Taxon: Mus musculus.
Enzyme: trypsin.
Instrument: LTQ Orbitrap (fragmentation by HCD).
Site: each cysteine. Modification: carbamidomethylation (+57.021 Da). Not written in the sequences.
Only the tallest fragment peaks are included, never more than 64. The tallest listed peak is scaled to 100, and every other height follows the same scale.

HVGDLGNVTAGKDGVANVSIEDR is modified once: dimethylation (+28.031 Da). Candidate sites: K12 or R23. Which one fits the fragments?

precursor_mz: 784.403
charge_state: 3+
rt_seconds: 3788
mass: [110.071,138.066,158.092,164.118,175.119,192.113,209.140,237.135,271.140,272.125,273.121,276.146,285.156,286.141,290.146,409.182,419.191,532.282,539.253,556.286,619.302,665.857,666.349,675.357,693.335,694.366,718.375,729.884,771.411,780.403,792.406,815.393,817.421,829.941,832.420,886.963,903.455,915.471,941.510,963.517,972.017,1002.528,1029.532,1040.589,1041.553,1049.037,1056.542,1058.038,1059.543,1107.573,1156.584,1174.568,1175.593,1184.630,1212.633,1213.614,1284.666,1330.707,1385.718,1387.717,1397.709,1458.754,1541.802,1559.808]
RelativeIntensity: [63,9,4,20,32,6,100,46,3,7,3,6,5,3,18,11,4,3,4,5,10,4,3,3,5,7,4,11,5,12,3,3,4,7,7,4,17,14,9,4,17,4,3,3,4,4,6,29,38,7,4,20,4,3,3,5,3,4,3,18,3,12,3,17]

The modification sits at K12, so the peptide is HVGDLGNVTAGK(+28.03)DGVANVSIEDR. Putting the modification on K12 matches y1 at 175.119, y10 at 1059.543 and y11 at 1174.568; putting it on R23 does not.

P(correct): 0.90
Interpreted peaks: 175.119: y1, 290.146: y2, 419.191: y3, 532.282: y4, 619.302: y5, 718.375: y6, 832.420: y7, 903.455: y8, 1002.528: y9, 1059.543: y10, 1174.568: y11, 1330.707: y12, 665.857: y12++, 1387.717: y13, 694.366: y13++, 1458.754: y14, 729.884: y14++, 1559.808: y15, 780.403: y15++, 829.941: y16++, 886.963: y17++, 915.471: y18++, 972.017: y19++, 1029.532: y20++, 1058.038: y21++, 1107.573: y22++, 237.135: b2, 409.182: b4, 693.335: b7, 792.406: b8, 817.421: b17++, 158.092: y1-NH3, 273.121: y2-NH3, 815.393: y7-NH3, 1541.802: y15-H2O, 771.411: y15-H2O++, 1049.037: y21-H2O++, 276.146: b3-H2O, 666.349: b14-H2O++, 209.140: a2, 271.140: internal GNV, 272.125: internal VGD, 285.156: internal LGN, 286.141: internal GDL, 110.071: imm. H